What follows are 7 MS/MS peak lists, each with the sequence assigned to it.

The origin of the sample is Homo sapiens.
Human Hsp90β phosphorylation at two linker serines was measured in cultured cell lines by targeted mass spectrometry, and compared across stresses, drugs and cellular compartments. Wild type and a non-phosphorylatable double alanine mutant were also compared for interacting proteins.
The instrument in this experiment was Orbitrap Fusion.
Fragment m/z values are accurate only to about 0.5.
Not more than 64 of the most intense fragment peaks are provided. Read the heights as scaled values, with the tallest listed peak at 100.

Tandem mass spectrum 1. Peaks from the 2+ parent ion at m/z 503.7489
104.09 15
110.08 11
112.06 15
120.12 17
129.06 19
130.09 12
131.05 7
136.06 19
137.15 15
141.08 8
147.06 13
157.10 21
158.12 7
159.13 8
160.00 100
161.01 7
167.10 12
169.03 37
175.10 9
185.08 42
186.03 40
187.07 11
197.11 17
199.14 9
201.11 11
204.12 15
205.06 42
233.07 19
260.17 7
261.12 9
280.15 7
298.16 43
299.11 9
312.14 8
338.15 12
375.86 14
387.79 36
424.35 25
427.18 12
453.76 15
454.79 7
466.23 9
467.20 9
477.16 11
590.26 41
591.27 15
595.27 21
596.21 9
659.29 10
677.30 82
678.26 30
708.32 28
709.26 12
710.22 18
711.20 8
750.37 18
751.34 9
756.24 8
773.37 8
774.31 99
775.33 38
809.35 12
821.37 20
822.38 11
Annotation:
  185.08 y1
  298.16 y2
  427.18 y3
  590.26 y4
  677.30 y5
  774.31 y6
  387.79 y6^2
  233.07 b2
  167.10 y1-18
  280.15 y2-18
  659.29 y5-18
  312.14 b3-18
  205.06 a2
  136.06 Y immonium
  591.27 y4 M+1
  678.26 y5 M+1
  775.33 y6 M+1
Peptide: MTPSYEIR[+10.0083] 99%
Mass error: +0.4 ppm; Intensity explained: 43%; Cleavages seen: 6 of 7; Neutral mass: 1005.483 Da; Residues the ladder does not order: M1-T2

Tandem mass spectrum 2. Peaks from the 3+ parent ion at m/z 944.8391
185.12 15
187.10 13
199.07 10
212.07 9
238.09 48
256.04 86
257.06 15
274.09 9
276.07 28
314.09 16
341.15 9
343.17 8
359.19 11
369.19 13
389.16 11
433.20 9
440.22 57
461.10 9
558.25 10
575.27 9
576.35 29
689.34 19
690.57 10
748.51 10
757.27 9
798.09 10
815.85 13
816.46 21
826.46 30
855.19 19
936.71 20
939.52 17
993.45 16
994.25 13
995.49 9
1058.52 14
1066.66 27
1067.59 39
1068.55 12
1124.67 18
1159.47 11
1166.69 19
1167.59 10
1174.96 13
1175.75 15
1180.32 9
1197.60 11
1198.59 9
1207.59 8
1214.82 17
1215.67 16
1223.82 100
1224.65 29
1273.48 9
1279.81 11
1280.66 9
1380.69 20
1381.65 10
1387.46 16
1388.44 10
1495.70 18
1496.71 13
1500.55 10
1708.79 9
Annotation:
  185.12 y1
  343.17 y3
  440.22 y4
  576.35 y5
  689.34 y6
  826.46 y7
  939.52 y8
  1067.59 y9
  1166.69 y10
  1279.81 y11
  461.10 y12^3
  1495.70 y13
  748.51 y13^2
  798.09 y14^2
  1708.79 y15
  855.19 y15^2
  936.71 y16^2
  993.45 y17^2
  1124.67 y19^2
  1174.96 y20^2
  1223.82 y21^2
  274.09 b3
  1197.60 b21^2
  558.25 y5-18
  256.04 b3-18
  369.19 b4-18
  359.19 a4
  1068.55 y9 M+1
  1167.59 y10 M+1
  1280.66 y11 M+1
  1496.71 y13 M+1
Peptide: ATTLPTDFNYNVDTLVQLHLK[+8.0142]PGTR[+10.0083] 99%
Mass error: +0.6 ppm; Intensity explained: 58%; Cleavages seen: 20 of 24; Neutral mass: 2831.495 Da; Residues the ladder does not order: A1-T3, D7-F8, G23-T24

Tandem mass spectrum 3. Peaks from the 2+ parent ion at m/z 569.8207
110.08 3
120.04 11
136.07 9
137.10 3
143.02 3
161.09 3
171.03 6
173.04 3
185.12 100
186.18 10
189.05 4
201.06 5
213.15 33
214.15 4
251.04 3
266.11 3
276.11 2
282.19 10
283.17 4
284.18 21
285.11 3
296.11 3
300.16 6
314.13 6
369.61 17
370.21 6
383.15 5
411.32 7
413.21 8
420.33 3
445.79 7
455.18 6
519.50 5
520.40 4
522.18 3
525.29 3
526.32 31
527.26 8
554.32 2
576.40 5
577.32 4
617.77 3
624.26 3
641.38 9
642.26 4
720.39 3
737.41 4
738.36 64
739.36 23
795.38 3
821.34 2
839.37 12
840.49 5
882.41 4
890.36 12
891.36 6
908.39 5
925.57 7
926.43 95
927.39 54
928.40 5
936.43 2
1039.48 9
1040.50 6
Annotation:
  284.18 y2
  413.21 y3
  526.32 y4
  641.38 y5
  738.36 y6
  369.61 y6^2
  839.37 y7
  420.33 y7^2
  926.43 y8
  1039.48 y9
  213.15 b2
  300.16 b3
  266.11 y2-18
  624.26 y5-17
  720.39 y6-18
  821.34 y7-18
  908.39 y8-18
  282.19 b3-18
  383.15 b4-18
  936.43 b9-18
  185.12 y1 or a2
  527.26 y4 M+1
  642.26 y5 M+1
  739.36 y6 M+1
  840.49 y7 M+1
  927.39 y8 M+1
  1040.50 y9 M+1
Peptide: VLSTPDLEVR[+10.0083] 99%
Mass error: -0.1 ppm; Intensity explained: 75%; Cleavages seen: 8 of 9; Neutral mass: 1137.627 Da; Residues the ladder does not order: V9-R10

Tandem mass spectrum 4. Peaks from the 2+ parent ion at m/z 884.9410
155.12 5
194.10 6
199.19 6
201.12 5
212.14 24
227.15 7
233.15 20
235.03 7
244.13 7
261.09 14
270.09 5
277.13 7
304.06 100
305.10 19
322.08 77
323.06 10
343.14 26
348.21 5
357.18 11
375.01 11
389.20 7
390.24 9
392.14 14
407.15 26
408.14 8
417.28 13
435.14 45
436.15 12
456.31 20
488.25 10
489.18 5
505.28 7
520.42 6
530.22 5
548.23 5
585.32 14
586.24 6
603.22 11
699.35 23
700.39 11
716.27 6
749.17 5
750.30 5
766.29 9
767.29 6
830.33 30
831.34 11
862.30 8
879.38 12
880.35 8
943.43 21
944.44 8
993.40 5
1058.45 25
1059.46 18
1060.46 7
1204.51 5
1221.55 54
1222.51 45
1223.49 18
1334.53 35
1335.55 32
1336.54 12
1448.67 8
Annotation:
  155.12 y1
  212.14 y2
  343.14 y3
  456.31 y4
  585.32 y5
  699.35 y6
  830.33 y7
  943.43 y8
  1058.45 y9
  1221.55 y10
  1334.53 y11
  322.08 b3
  435.14 b4
  548.23 b5
  194.10 y2-18
  1204.51 y10-17
  304.06 b3-18
  417.28 b4-18
  530.22 b5-18
  407.15 a4
  436.15 b4 M+1
  586.24 y5 M+1
  700.39 y6 M+1
  831.34 y7 M+1
  944.44 y8 M+1
  1059.46 y9 M+1
  1222.51 y10 M+1
  1335.55 y11 M+1
Peptide: SSFIIYDIMNELMGK[+8.0142] 99%
Mass error: +0.4 ppm; Intensity explained: 69%; Cleavages seen: 12 of 14; Neutral mass: 1767.867 Da; Residues the ladder does not order: S1-F3

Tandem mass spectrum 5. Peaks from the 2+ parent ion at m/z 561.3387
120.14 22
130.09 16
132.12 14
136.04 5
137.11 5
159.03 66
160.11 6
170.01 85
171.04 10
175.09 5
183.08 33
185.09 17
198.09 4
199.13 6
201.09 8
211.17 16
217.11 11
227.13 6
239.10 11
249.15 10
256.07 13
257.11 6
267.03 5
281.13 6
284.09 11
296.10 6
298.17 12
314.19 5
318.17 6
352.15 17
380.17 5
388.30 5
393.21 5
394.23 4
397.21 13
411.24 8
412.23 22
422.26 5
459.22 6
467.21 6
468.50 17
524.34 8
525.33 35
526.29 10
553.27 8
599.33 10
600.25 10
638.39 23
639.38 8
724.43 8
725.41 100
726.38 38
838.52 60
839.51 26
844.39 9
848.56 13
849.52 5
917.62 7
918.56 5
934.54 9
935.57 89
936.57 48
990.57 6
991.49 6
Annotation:
  185.09 y1
  412.23 y3
  525.33 y4
  638.39 y5
  725.41 y6
  838.52 y7
  935.57 y8
  468.50 y8^2
  284.09 b2
  397.21 b3
  281.13 y2-18
  917.62 y8-18
  380.17 b3-17
  256.07 a2
  526.29 y4 M+1
  639.38 y5 M+1
  726.38 y6 M+1
  839.51 y7 M+1
  936.57 y8 M+1
Peptide: WPLSLIINR[+10.0083] 98%
Mass error: -0.3 ppm; Intensity explained: 51%; Cleavages seen: 7 of 8; Neutral mass: 1120.663 Da; Residues the ladder does not order: I7-N8

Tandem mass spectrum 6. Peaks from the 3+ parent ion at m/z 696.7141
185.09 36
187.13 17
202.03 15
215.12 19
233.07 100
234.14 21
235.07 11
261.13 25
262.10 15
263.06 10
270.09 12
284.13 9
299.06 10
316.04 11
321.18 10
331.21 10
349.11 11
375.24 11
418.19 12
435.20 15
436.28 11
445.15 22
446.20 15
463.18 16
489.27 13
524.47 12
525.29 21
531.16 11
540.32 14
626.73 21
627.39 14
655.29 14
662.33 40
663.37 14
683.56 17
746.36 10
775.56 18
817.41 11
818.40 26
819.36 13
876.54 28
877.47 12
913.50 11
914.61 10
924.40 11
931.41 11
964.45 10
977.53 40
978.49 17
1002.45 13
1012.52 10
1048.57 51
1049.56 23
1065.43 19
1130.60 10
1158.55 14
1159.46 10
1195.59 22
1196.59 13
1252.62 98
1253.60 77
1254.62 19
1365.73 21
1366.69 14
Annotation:
  185.09 y1
  284.13 y2
  525.29 y4
  662.33 y5
  775.56 y6
  876.54 y7
  977.53 y8
  489.27 y8^2
  1048.57 y9
  1195.59 y10
  1252.62 y11
  626.73 y11^2
  1365.73 y12
  683.56 y12^2
  261.13 b2
  375.24 b3
  445.15 b4-17
  818.40 b8-18
  233.07 a2
  663.37 y5 M+1
  877.47 y7 M+1
  978.49 y8 M+1
  1049.56 y9 M+1
  1196.59 y10 M+1
  1253.60 y11 M+1
  1366.69 y12 M+1
Peptide: FLNSGGFIGFATTIHQIVR[+10.0083] 99%
Mass error: +0.6 ppm; Intensity explained: 62%; Cleavages seen: 13 of 18; Neutral mass: 2087.120 Da; Residues the ladder does not order: F1-L2, S4-F7, Q16-I17

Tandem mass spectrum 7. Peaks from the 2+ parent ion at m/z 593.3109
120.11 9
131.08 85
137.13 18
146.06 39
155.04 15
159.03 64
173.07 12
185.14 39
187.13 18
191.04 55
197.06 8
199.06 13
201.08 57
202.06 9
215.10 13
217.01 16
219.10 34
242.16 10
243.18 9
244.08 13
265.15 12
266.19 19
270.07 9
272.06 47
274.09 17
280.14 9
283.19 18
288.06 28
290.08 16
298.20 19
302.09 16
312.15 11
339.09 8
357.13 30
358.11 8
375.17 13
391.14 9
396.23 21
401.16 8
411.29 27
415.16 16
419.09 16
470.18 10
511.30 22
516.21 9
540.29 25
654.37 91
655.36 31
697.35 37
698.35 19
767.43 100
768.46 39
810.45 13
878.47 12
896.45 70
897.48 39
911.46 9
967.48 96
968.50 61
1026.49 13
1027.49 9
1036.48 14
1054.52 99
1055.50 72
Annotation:
  185.14 y1
  298.20 y2
  411.29 y3
  540.29 y4
  654.37 y5
  767.43 y6
  896.45 y7
  967.48 y8
  1054.52 y9
  219.10 b2
  290.08 b3
  419.09 b4
  280.14 y2-18
  878.47 y7-18
  201.08 b2-18
  272.06 b3-18
  401.16 b4-18
  191.04 a2
  391.14 a4
  655.36 y5 M+1
  768.46 y6 M+1
  897.48 y7 M+1
  968.50 y8 M+1
  1055.50 y9 M+1
Peptide: MSAEINEIIR[+10.0083] 99%
Mass error: -2.2 ppm; Intensity explained: 59%; Cleavages seen: 9 of 9; Neutral mass: 1184.607 Da; Residues the ladder does not order: none